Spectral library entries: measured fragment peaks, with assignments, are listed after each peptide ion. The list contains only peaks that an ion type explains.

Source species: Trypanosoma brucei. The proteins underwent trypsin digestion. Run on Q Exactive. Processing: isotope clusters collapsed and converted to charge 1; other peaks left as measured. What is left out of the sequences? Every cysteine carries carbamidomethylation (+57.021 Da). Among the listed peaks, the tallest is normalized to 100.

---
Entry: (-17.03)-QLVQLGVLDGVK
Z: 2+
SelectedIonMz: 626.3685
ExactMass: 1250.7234
peaks:
- m_z: 101.072
  I: 31
  assignment: "Imm-Q"
- m_z: 129.103
  I: 31
  assignment: "y1-H2O"
- m_z: 130.087
  I: 19
  assignment: "y1-NH3"
- m_z: 147.113
  I: 27
  assignment: "y1"
- m_z: 197.129
  I: 16
  assignment: "a2"
- m_z: 225.124
  I: 8
  assignment: "b2"
- m_z: 296.197
  I: 12
  assignment: "a3"
- m_z: 303.204
  I: 25
  assignment: "y3"
- m_z: 324.192
  I: 38
  assignment: "b3"
- m_z: 341.220
  I: 17
  assignment: "int. LVQ"
- m_z: 418.230
  I: 14
  assignment: "y4"
- m_z: 452.251
  I: 21
  assignment: "b4"
- m_z: 455.773
  I: 11
  assignment: "y9-H2O(2+)"
- m_z: 531.315
  I: 29
  assignment: "y5"
- m_z: 565.337
  I: 5
  assignment: "b5"
- m_z: 630.386
  I: 4
  assignment: "y6"
- m_z: 687.404
  I: 100
  assignment: "y7"
- m_z: 800.485
  I: 59
  assignment: "y8"
- m_z: 911.514
  I: 24
  assignment: "y9-NH3"
- m_z: 928.548
  I: 5
  assignment: "y9"
Confidence: 0.99

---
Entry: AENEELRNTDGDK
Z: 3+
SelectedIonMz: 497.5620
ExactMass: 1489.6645
peaks:
- m_z: 102.056
  I: 38
  assignment: "Imm-E"
- m_z: 129.103
  I: 81
  assignment: "y1-H2O"
- m_z: 130.087
  I: 25
  assignment: "y1-NH3"
- m_z: 147.113
  I: 34
  assignment: "y1"
- m_z: 173.092
  I: 60
  assignment: "a2"
- m_z: 201.087
  I: 24
  assignment: "b2"
- m_z: 262.140
  I: 6
  assignment: "y2"
- m_z: 315.127
  I: 2
  assignment: "b3"
- m_z: 319.162
  I: 32
  assignment: "y3"
- m_z: 434.187
  I: 3
  assignment: "y4"
- m_z: 918.465
  I: 16
  assignment: "y8"
- m_z: 1047.506
  I: 16
  assignment: "y9"
- m_z: 1176.547
  I: 15
  assignment: "y10"
- m_z: 1272.577
  I: 20
  assignment: "y11-H2O"
- m_z: 1290.591
  I: 100
  assignment: "y11"
- m_z: 1401.618
  I: 28
  assignment: "y12-H2O"
- m_z: 1419.637
  I: 25
  assignment: "y12"
Confidence: 0.99

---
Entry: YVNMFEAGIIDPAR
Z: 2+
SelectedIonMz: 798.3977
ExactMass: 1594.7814
peaks:
- m_z: 102.055
  I: 2
  assignment: "Imm-E"
- m_z: 104.053
  I: 3
  assignment: "Imm-M"
- m_z: 120.081
  I: 15
  assignment: "Imm-F"
- m_z: 136.076
  I: 48
  assignment: "Imm-Y"
- m_z: 141.102
  I: 2
  assignment: "int. PA-CO"
- m_z: 143.118
  I: 2
  assignment: "int. GI-CO"
- m_z: 158.092
  I: 2
  assignment: "y1-NH3"
- m_z: 169.098
  I: 3
  assignment: "int. PA"
- m_z: 171.113
  I: 2
  assignment: "int. GI"
- m_z: 175.120
  I: 19
  assignment: "y1"
- m_z: 214.119
  I: 4
  assignment: "int. VN"
- m_z: 218.097
  I: 6
  assignment: "int. NM-CO"
- m_z: 235.144
  I: 36
  assignment: "a2"
- m_z: 246.091
  I: 7
  assignment: "int. NM"
- m_z: 263.139
  I: 20
  assignment: "b2"
- m_z: 277.119
  I: 5
  assignment: "int. FE"
- m_z: 325.199
  I: 3
  assignment: "y3-H2O"
- m_z: 326.182
  I: 5
  assignment: "y3-NH3"
- m_z: 343.209
  I: 100
  assignment: "y3"
- m_z: 345.159
  I: 2
  assignment: "int. VNM"
- m_z: 348.155
  I: 2
  assignment: "int. FEA"
- m_z: 377.182
  I: 45
  assignment: "b3"
- m_z: 393.159
  I: 10
  assignment: "int. NMF"
- m_z: 441.208
  I: 2
  assignment: "y4-NH3"
- m_z: 458.237
  I: 8
  assignment: "y4"
- m_z: 508.224
  I: 3
  assignment: "b4"
- m_z: 522.203
  I: 2
  assignment: "int. NMFE"
- m_z: 571.321
  I: 14
  assignment: "y5"
- m_z: 684.408
  I: 6
  assignment: "y6"
- m_z: 741.427
  I: 33
  assignment: "y7"
- m_z: 812.464
  I: 38
  assignment: "y8"
- m_z: 923.503
  I: 3
  assignment: "y9-H2O"
- m_z: 941.507
  I: 42
  assignment: "y9"
- m_z: 1088.576
  I: 42
  assignment: "y10"
- m_z: 1219.616
  I: 13
  assignment: "y11"
- m_z: 1316.621
  I: 3
  assignment: "y12-NH3"
- m_z: 1333.658
  I: 19
  assignment: "y12"
Confidence: 0.99